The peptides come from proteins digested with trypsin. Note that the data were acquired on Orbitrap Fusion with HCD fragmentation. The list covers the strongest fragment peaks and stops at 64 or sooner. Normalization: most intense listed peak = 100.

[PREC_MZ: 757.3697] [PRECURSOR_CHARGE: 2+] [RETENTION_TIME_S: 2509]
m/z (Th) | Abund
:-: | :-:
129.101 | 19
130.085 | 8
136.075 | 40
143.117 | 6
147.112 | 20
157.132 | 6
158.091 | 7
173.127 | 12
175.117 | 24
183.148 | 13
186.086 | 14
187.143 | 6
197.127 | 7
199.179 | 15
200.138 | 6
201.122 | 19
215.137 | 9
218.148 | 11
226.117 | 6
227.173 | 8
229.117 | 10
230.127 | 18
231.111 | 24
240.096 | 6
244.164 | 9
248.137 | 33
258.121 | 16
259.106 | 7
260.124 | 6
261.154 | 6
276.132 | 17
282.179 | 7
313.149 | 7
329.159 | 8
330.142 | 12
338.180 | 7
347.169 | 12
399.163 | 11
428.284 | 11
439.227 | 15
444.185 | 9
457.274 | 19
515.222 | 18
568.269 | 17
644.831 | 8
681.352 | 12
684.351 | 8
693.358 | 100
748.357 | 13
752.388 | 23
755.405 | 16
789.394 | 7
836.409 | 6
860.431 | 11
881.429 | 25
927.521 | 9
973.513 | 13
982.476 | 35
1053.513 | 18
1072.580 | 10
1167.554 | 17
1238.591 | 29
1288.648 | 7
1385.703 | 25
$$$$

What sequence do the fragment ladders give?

The 2+ precursor at m/z 757.3697 corresponds to a neutral mass of 1512.725 Da.

Starting from water plus a proton (19.018), the y series reads from the C-terminus:
y1 175.117: +156.099 = R
y2 338.180: +163.063 = Y
y3 439.227: +101.047 = T
y4 568.269: +129.042 = E
y5 681.352: +113.083 = L/I
y6 752.388: +71.036 = A
y7 881.429: +129.041 = E
y8 982.476: +101.047 = T
y9 1053.513: +71.037 = A
y10 1167.554: +114.041 = N
y11 1238.591: +71.037 = A
Subtract the last y ion from the whole peptide (MH+): 275.14 = a gap that could be F + Q, or K + M(+15.99)

For the b series, read from the N-terminus and start from a proton (1.007):
b2 276.132: +275.125 = a gap that could be F + Q, or K + M(+15.99)
b3 347.169: +71.037 = A

What the steps support is {275.125}ANATEALETYR; they leave the rest open. L is written for L/I.

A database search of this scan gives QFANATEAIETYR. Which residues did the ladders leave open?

- QF: calculated 275.127, observed 275.125
Total: 1512.721 Da calculated, 1512.725 Da from the precursor.

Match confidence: 99%
Peak labels: {"y(1)": 175.117, "y(2)": 338.180, "y(3)": 439.227, "y(4)": 568.269, "y(5)": 681.352, "y(6)": 752.388, "y(7)": 881.429, "y(8)": 982.476, "y(9)": 1053.513, "y(10)": 1167.554, "y(11)": 1238.591, "b(2)": 276.132, "b(3)": 347.169, "y(1)-NH3": 158.091, "b(2)-H2O": 258.121, "b(2)-NH3": 259.106, "b(3)-H2O": 329.159, "b(3)-NH3": 330.142, "b(4)-NH3": 444.185, "b(5)-NH3": 515.222, "a(2)": 248.137, "prec-H2O²⁺": 748.357, "int AN": 186.086, "immonium Y": 136.075}